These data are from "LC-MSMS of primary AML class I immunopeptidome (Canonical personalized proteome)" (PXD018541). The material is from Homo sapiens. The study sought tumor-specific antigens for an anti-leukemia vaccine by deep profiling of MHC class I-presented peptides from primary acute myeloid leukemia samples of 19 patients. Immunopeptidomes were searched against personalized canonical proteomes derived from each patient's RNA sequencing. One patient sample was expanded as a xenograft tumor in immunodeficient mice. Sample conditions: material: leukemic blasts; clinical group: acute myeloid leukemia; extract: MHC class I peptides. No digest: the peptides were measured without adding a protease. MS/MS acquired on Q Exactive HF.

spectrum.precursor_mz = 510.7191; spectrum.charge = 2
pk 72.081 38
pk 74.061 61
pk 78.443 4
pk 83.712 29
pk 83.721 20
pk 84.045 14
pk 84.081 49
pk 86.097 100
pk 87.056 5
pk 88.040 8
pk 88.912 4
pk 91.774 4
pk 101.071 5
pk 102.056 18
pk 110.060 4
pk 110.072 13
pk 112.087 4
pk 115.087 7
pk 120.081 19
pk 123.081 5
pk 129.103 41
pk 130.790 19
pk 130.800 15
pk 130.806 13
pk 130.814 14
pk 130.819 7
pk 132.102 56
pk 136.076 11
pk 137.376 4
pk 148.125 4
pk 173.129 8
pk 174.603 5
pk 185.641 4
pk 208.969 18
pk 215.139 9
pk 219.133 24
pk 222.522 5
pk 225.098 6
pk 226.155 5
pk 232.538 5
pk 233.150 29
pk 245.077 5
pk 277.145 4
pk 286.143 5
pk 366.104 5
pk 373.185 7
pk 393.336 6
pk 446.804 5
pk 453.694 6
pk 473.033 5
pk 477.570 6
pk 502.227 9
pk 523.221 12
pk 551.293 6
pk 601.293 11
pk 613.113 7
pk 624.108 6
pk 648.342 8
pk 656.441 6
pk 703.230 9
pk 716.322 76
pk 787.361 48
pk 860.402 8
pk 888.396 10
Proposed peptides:
#1 SHSM[Oxidation]DEVSL, probability 0.90
Chemical formula: C40H65N11O18S; Calculated mass: 1019.4230 Da; Matched intensity: 29%; Species: Homo sapiens; Neutral mass: 1019.424 Da
Explained peaks: y1 = 132.102, y2 = 219.133, b2 = 225.098, b6 = 703.230, imm. V = 72.081, imm. E-H2O = 84.045, imm. L/I = 86.097, imm. D = 88.040, imm. E = 102.056, imm. H = 110.072